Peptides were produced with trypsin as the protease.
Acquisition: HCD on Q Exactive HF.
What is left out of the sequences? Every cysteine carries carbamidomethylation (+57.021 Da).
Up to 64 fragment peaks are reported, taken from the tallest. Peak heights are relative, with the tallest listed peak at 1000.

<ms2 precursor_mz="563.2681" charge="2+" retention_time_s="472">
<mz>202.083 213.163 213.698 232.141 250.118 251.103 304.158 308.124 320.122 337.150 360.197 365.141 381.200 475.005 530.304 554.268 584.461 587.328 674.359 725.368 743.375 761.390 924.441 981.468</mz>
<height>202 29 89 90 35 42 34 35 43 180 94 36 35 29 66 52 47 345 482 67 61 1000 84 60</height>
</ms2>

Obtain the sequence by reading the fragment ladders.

From precursor m/z 563.2681 and charge 2+, the neutral mass comes to 1124.522 Da.

y series (read from the C-terminus; start 19.018, water plus a proton):
y2 232.141: +213.123 = a gap, perhaps G + R, or N + V
y3 360.197: +128.056 = Q
y? 530.304: +170.107 = a gap, perhaps A + V, or G + L/I
y? 587.328: +57.024 = G
y? 674.359: +87.031 = S
y? 761.390: +87.031 = S
y? 924.441: +163.051 = Y
y? 981.468: +57.027 = G
The whole peptide (MH+) lies 144.06 above the last y ion, matching a gap, perhaps G + S

Series: b; read from: N-terminus; start: a proton (1.007):
b? 202.083: +201.076 = a gap, perhaps N + S
b? 365.141: +163.058 = Y

From these steps alone: [144.06]GYSSG[170.107]Q[213.123].

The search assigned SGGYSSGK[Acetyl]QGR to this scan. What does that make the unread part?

Gap 144.06 -> SG (144.053)
Gap 170.107 -> K[Acetyl] (170.106)
Gap 213.123 -> GR (213.123)
Whole peptide: calculated 1124.521 Da, measured 1124.522.

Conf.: 0.99
Peak assignments:
b3 202.08
y2 232.14
internal-YS 251.10
internal-GYS 308.12
a4 337.15
y3 360.20
b4 365.14
y7 2+ 381.20
y4 530.30
precursor-H2O 2+ 554.27
y5 587.33
y6 674.36
y7-H2O 743.38
y7 761.39
y8 924.44
y9 981.47